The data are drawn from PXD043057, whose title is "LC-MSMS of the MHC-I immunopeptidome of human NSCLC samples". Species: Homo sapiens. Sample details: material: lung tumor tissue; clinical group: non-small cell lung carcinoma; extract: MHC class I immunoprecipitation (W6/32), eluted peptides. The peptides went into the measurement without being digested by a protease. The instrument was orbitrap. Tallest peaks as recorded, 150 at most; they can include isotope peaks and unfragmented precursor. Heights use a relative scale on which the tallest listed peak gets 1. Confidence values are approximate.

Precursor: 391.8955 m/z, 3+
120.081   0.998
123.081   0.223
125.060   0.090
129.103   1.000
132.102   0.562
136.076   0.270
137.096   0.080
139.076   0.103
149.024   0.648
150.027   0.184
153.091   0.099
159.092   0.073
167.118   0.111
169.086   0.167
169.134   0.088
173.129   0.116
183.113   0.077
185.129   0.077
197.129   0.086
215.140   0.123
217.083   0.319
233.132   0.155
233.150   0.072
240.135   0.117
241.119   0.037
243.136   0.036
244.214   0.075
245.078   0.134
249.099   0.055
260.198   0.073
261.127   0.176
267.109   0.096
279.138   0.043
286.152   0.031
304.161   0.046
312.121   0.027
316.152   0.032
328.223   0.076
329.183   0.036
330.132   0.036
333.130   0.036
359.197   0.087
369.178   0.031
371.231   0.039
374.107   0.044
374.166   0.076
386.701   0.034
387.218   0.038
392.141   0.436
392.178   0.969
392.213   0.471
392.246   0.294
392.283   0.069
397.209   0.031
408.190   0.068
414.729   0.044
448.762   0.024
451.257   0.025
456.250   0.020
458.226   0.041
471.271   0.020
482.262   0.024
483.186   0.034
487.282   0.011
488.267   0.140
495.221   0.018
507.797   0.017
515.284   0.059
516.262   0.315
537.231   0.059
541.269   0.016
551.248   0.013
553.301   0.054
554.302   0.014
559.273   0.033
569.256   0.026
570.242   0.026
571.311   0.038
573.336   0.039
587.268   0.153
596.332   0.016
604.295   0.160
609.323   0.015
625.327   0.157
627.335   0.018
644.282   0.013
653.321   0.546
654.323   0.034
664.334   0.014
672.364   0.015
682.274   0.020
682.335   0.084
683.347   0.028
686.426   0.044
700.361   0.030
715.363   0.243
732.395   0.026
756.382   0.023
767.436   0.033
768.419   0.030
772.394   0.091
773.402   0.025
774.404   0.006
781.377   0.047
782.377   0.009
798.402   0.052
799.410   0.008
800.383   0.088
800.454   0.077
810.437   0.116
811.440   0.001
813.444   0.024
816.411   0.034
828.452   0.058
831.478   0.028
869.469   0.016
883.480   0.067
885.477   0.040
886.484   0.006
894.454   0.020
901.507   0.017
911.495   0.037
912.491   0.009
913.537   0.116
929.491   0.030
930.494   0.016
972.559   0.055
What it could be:
- KEAEEKILTL 99%
PTMs: none | Molecular formula: C52H92N12O18 | Theoretical neutral mass: 1172.6653 Da | Precursor mass error: -0.5 ppm | Bonds covered: 7 of 9 | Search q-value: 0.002 | Protein match: Golgin subfamily A member 4 (GOLGA4, Q13439) | Residues: 1581-1590 | Organism: Homo sapiens | Measured neutral mass: 1172.665 Da | Stretches of unproven order: K1-A3
Matched peaks:
132.102 y1
215.140 y2-H2O
233.150 y2
240.135 b2-H2O
241.119 b2-NH3
328.223 y3-H2O
329.183 b3
414.729 b7(2+)
458.226 b4
471.271 b8(2+)
559.273 a5
569.256 b5-H2O
570.242 b5-NH3
587.268 b5
715.363 b6
800.454 a7
810.437 b7-H2O
811.440 b7-H2O isotope
828.452 b7